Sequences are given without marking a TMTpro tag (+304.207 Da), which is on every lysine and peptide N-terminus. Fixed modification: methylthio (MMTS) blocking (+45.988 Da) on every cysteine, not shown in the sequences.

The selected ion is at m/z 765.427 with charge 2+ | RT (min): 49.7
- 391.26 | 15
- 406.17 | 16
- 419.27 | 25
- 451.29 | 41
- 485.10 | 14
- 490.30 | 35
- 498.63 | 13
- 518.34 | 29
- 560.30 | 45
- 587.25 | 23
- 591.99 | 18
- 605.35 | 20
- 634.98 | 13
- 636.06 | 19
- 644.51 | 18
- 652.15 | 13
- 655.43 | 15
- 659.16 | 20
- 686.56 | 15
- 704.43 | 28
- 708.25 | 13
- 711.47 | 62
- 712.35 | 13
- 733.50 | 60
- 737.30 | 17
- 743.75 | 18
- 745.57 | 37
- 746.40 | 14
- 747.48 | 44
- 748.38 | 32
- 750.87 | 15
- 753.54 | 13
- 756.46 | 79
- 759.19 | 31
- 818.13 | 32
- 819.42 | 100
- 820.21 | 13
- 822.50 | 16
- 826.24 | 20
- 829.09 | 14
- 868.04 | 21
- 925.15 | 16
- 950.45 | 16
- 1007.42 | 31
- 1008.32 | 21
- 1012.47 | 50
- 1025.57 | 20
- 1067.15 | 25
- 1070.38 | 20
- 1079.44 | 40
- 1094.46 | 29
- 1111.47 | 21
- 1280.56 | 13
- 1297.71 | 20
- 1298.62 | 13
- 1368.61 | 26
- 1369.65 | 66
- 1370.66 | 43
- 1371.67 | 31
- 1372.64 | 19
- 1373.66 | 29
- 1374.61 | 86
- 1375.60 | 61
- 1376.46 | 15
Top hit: NVSVDMEK
Posterior probability: 99%
Explained intensity: 33%
Organism: Homo sapiens
Marked peaks:
- 391.26 | 15 a1
- 406.17 | 16 none
- 419.27 | 25 b1
- 451.29 | 41 y1
- 485.10 | 14 none
- 490.30 | 35 a2
- 498.63 | 13 none
- 518.34 | 29 b2
- 560.30 | 45 none
- 587.25 | 23 b3-18
- 591.99 | 18 none
- 605.35 | 20 b3
- 634.98 | 13 none
- 636.06 | 19 none
- 644.51 | 18 none
- 652.15 | 13 none
- 655.43 | 15 none
- 659.16 | 20 none
- 686.56 | 15 none
- 704.43 | 28 b4
- 708.25 | 13 none
- 711.47 | 62 y3
- 712.35 | 13 y3 M+1
- 733.50 | 60 none
- 737.30 | 17 none
- 743.75 | 18 none
- 745.57 | 37 none
- 746.40 | 14 none
- 747.48 | 44 none
- 748.38 | 32 none
- 750.87 | 15 none
- 753.54 | 13 none
- 756.46 | 79 parent-18^2+
- 759.19 | 31 none
- 818.13 | 32 none
- 819.42 | 100 b5
- 820.21 | 13 none
- 822.50 | 16 none
- 826.24 | 20 none
- 829.09 | 14 none
- 868.04 | 21 none
- 925.15 | 16 none
- 950.45 | 16 b6
- 1007.42 | 31 none
- 1008.32 | 21 none
- 1012.47 | 50 y6
- 1025.57 | 20 none
- 1067.15 | 25 none
- 1070.38 | 20 none
- 1079.44 | 40 b7
- 1094.46 | 29 none
- 1111.47 | 21 y7
- 1280.56 | 13 none
- 1297.71 | 20 none
- 1298.62 | 13 none
- 1368.61 | 26 none
- 1369.65 | 66 none
- 1370.66 | 43 none
- 1371.67 | 31 none
- 1372.64 | 19 none
- 1373.66 | 29 none
- 1374.61 | 86 none
- 1375.60 | 61 none
- 1376.46 | 15 none

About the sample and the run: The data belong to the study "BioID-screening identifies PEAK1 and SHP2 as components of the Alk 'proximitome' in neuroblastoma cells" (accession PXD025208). The sample was prepared from Homo sapiens. Sample conditions: strain: neuroblastoma cell line expressing inducible ALK-BirA*; material: cells; extract: streptavidin pull-down of biotinylated proteins. Proteolysis: trypsin. Fragment spectra were generated by CID and measured on Orbitrap Fusion Lumos. Fragment m/z values are accurate only to about 0.5.